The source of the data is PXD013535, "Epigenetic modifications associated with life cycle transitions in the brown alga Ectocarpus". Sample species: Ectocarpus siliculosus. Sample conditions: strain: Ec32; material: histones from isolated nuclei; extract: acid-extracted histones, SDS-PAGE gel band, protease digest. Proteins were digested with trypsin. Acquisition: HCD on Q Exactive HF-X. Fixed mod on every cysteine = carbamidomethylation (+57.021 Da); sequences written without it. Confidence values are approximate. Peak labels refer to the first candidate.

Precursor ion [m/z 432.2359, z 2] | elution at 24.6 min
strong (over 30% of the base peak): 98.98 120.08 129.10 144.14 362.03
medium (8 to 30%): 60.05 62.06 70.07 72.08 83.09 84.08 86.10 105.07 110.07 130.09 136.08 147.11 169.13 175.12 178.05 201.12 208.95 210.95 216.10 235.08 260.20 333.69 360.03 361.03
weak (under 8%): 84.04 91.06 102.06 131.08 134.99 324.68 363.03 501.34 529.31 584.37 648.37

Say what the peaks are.
| m/z | ion |
|---|---|
| 147.11 | y1 |
| 260.20 | y2 |
| 501.34 | y5 |
| 648.37 | y6 |
| 216.10 | b2 |
| 129.10 | y1-H2O |
| 130.09 | y1-NH3 |
| 584.37 | y6-CH4SO |
| 60.05 | a1 |
| 84.04 | imm Q-NH3 |
| 84.08 | imm K-NH3 |
| 86.10 | imm L/I |

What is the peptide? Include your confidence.
SQM(+15.99)GAIIK - confident

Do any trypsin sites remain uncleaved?
No, none.

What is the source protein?
ATP-dependent Clp protease ATP-binding subunit clpA homolog (clpC, D1J7B8), residues 477 to 484.

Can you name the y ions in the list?
y1, y2, y5 and y6.